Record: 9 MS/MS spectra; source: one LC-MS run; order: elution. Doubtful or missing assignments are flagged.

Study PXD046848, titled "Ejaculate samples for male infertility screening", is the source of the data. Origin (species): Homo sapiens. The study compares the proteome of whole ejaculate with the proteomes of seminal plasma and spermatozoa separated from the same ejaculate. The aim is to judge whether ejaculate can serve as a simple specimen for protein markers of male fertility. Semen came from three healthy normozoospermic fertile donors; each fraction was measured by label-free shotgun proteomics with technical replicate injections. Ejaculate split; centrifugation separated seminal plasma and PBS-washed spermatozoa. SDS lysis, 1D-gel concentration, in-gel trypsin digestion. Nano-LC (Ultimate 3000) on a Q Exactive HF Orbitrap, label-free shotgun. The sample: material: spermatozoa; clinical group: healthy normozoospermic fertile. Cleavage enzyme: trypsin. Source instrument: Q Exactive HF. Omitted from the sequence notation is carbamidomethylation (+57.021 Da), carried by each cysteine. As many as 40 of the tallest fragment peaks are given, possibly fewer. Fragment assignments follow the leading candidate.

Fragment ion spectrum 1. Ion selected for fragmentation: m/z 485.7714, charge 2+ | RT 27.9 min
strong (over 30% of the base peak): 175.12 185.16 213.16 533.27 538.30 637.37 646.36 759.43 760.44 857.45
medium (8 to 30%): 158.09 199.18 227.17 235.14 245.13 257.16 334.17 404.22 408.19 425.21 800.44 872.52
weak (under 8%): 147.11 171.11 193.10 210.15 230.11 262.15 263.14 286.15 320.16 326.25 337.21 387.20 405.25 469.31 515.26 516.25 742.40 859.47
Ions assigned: 175.12 y1, 262.15 y2, 425.21 y3, 538.30 y4, 637.37 y5, 800.44 y6, 857.45 y7, 171.11 b2, 334.17 b3, 158.09 y1-NH3, 245.13 y2-NH3, 408.19 y3-NH3, 320.16 int. GYV
Candidates:
  LGYVIYSR (0.99)
Precursor error: -0.1 ppm
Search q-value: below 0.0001
Likely also present: VLLIETQR (2+, m/z 486.30): 213.16 b2, 404.22 y3, 533.27 y4, 759.43 y6, 872.52 y7

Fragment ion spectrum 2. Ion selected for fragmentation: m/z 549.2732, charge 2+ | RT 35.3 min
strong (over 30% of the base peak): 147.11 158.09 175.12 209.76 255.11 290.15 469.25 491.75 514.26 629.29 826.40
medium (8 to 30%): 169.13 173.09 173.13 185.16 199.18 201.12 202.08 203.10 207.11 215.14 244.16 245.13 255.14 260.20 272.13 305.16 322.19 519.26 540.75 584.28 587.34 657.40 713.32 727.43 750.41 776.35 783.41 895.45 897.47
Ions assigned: 175.12 y1, 322.19 y2, 469.25 y3, 584.28 y4, 713.32 y5, 826.40 y6, 491.75 y7++, 272.13 b2, 514.26 b4, 629.29 b5, 776.35 b6, 158.09 y1-NH3, 305.16 y2-NH3, 255.11 b2-NH3, 540.75 parent-NH3++
Candidates:
  DRIEDFFR (0.99)
Precursor error: +1.5 ppm
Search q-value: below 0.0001

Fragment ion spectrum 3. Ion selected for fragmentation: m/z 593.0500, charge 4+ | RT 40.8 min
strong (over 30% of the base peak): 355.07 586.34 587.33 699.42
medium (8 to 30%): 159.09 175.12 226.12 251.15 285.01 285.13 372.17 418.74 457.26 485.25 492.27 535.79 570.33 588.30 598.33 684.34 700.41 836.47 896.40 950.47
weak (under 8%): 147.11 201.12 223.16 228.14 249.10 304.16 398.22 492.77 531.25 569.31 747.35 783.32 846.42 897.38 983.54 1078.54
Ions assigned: 175.12 y1, 950.47 y8, 1078.54 y9, 588.30 y10++, 684.34 b6, 846.42 y7-NH3, 531.25 y9-NH3++, 249.10 b2-NH3, 159.09 immonium W
Candidates:
  QHVVYGPWNLPQSSYSHLTR (0.90)
Precursor error: -0.2 ppm
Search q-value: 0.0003

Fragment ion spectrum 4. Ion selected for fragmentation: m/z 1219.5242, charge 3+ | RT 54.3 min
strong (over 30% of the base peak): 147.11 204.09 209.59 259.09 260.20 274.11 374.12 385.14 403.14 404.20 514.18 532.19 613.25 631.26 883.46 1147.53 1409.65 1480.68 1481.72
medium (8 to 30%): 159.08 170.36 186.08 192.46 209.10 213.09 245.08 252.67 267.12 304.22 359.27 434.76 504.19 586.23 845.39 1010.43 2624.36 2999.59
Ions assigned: 147.11 y1, 260.20 y2, 359.27 y3, 1409.65 y11, 1480.68 y12, 1010.43 y17++, 159.08 b2, 274.11 b3, 403.14 b4, 532.19 b5, 631.26 b6, 385.14 b4-H2O, 514.18 b5-H2O, 613.25 b6-H2O, 504.19 a5, 209.10 int. AH, 245.08 int. DE, 259.09 int. EE, 374.12 int. DEE
Candidates:
  TGDEEVNQEFINM[Oxidation]NESDAHAFDEEWQSEVLK (0.90)
Precursor error: -0.7 ppm
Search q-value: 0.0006

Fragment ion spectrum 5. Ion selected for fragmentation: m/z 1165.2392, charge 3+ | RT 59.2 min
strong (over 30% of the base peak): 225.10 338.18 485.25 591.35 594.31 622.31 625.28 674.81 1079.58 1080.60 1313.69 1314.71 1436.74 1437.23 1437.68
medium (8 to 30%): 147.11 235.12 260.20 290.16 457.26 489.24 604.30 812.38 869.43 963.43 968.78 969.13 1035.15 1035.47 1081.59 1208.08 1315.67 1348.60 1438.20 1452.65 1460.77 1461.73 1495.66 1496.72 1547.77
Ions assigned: 147.11 y1, 260.20 y2, 591.35 y5, 869.43 y7, 1079.58 y9, 1313.69 y11, 1460.77 y12, 1547.77 y13, 225.10 b2, 338.18 b3, 485.25 b4, 622.31 b5, 963.43 b8, 625.28 b11++, 1348.60 b12, 674.81 b12++, 812.38 b14++, 1208.08 b21++, 1496.72 y26-NH3++, 604.30 b5-H2O, 457.26 a4, 594.31 a5, 235.12 int. HP, 489.24 int. PLYD
Candidates:
  HSLFHPEDTGQVFQVSHSFPHPLYDMSLLK (0.99)
Precursor error: +0.9 ppm
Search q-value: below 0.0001

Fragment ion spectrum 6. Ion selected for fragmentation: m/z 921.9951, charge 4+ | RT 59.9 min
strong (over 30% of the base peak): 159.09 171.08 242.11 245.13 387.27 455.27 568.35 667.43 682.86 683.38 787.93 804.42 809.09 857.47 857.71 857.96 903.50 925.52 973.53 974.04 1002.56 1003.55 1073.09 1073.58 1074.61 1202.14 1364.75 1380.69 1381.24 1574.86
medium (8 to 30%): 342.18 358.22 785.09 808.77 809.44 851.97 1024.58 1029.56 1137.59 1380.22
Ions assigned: 387.27 y3, 804.42 y7, 903.50 y8, 1002.56 y9, 1073.58 y10, 1364.75 y13, 682.86 y13++, 1574.86 y15, 787.93 y15++, 851.97 y16++, 973.53 y18++, 1073.09 y20++, 1137.59 y21++, 1380.22 y26++, 171.08 b2-H2O, 242.11 b3-H2O, 159.09 immonium W
Candidates:
  TSAPPFILVGSNVQEAQGWKPLPGHAVVSQSDVLR (0.90)
Precursor error: +2.4 ppm
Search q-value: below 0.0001

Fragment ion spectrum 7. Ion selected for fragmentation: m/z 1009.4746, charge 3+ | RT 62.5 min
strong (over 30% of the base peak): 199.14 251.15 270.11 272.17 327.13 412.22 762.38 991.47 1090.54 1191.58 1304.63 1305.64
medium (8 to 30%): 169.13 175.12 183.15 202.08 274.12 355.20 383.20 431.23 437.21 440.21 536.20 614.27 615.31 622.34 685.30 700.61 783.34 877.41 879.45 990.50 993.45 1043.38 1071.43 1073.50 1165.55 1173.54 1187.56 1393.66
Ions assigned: 175.12 y1, 272.17 y2, 615.31 y5, 762.38 y6, 877.41 y7, 991.47 y8, 1090.54 y9, 1191.58 y10, 1071.43 b8, 1073.50 y9-NH3, 270.11 int. GPD, 327.13 int. GPDG, 383.20 int. IGPD
Candidates:
  M[Oxidation]LNYM[Oxidation]EQEVIGPDGIITVNDFTQNPR (0.90)
Precursor error: -4.7 ppm
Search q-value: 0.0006

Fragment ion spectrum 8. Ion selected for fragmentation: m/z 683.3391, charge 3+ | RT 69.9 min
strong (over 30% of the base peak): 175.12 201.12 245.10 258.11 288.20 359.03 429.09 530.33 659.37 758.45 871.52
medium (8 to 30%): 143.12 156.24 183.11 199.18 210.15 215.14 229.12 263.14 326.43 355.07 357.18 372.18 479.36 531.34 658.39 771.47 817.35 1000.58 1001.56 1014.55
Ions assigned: 175.12 y1, 288.20 y2, 530.33 y4, 658.39 y5, 771.47 y6, 1014.55 y8, 229.12 b2, 201.12 a2, 357.18 int. ENI
Candidates:
  EVESTPMIM[Oxidation]ENIQELIR (0.60)
  EVESTPM[Oxidation]IMENIQELIR (0.30)
Positional isomers that this scan does not fully resolve.

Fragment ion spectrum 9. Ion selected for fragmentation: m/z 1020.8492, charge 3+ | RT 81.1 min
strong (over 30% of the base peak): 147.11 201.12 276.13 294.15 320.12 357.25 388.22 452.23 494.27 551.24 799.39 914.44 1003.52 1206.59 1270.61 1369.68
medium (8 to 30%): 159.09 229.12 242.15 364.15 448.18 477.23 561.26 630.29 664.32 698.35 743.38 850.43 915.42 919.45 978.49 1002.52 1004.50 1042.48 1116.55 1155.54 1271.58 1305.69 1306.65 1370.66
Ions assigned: 147.11 y1, 294.15 y2, 698.35 y6, 799.39 y7, 914.44 y8, 1042.48 y9, 1270.61 y11, 1369.68 y12, 320.12 b3, 448.18 b4, 561.26 b5, 388.22 y4-CH4SO, 850.43 y8-CH4SO, 630.29 b6-H2O, 743.38 b7-H2O, 915.42 b9-NH3, 364.15 int. FTD, 477.23 int. LFTD
Candidates:
  DGFQLSLGNALFTDLVVDLQDTFVSAM[Oxidation]K (0.90)
Precursor error: +3.1 ppm
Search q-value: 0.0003